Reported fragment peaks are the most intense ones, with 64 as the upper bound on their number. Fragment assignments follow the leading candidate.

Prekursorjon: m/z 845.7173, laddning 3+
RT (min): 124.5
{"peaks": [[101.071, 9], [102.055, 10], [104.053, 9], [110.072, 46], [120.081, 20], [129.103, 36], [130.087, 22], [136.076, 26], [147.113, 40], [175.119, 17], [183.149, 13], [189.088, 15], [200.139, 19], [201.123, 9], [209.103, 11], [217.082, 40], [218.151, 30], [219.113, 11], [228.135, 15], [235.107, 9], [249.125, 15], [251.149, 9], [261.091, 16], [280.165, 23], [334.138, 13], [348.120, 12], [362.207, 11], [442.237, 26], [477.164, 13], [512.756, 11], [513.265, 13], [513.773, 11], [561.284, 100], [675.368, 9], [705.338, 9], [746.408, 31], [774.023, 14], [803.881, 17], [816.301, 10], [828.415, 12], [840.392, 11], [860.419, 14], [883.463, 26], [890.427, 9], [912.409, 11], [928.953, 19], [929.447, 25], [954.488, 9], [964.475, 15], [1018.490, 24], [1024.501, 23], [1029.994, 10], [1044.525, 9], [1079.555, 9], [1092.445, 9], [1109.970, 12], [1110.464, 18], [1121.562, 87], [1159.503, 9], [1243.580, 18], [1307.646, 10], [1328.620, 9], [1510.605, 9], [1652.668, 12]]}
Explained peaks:
101.071  imm. Q
102.055  imm. E
104.053  imm. M
110.072  imm. H
129.103  y1-H2O
130.087  y1-NH3
136.076  imm. Y
147.113  y1
189.088  a2
200.139  y2-H2O
201.123  y2-NH3
209.103  int(AH)
217.082  b2
218.151  y2
251.149  int(HL)
261.091  int(EM)
348.120  b3
442.237  y8++
477.164  b4
513.265  y10++
675.368  y6
746.408  y7
803.881  y15++
816.301  b7
860.419  y16++
883.463  y8
928.953  y17++
929.447  y17++ iso1
954.488  y9
964.475  y18++
1029.994  y19++
1092.445  b9
1109.970  b20++
1110.464  b20++ iso1
1159.503  b21++
1243.580  y12
1510.605  b13
1652.668  b15
Top hit: SEMEMAHLYSLCDAAHAQTEVAK
Assignment confidence: secure
Other candidates: none
PTMs: none; Calculated monoisotopic mass: 2534.1240 Da; Explained intensity: 58%; Backbone bonds with an ion: 17 of 22; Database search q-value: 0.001; From protein: Mitochondrial import receptor subunit TOM70 (TOMM70, O94826); Residues: 577-599; Taxon: Homo sapiens

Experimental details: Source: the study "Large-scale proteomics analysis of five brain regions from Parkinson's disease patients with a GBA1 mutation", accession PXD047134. In terms of species, the sample is from Homo sapiens. Protein digestion was performed with trypsin. Mass spectrometer: Q Exactive HF. Fragmentation method: HCD.